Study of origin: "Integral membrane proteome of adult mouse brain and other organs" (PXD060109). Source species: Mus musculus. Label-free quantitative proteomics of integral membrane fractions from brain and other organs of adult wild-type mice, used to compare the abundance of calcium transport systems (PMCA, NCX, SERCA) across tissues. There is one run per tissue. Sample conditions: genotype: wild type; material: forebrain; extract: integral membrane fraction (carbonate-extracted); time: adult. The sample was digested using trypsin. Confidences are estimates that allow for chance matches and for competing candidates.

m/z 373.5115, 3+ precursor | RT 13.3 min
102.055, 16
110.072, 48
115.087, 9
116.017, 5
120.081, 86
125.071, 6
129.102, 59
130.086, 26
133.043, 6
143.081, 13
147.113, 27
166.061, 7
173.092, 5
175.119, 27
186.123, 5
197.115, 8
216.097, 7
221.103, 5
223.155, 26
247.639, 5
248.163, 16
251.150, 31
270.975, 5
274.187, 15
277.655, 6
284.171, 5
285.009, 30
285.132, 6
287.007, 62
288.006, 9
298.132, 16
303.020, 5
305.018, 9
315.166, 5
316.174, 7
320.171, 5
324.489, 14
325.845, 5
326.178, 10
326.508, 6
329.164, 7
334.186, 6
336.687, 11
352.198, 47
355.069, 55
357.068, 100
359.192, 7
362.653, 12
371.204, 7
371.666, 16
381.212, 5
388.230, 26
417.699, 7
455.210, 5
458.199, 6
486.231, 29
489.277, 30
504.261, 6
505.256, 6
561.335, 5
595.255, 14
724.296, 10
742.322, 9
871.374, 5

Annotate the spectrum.
147.11 y1 +K, 248.16 y2 +T, 417.70 y7++, 486.23 y8++ +H, 324.49 y8+++, 285.13 b2 +FH, 742.32 b6, 371.67 b6++, 871.37 b7 +E, 129.10 y1-H2O, 130.09 y1-NH3, 359.19 y3-H2O, 458.20 int RDAD, 102.06 immonium E, 110.07 immonium H, 120.08 immonium F

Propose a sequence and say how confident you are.
FHRDADETK
P(correct): 99%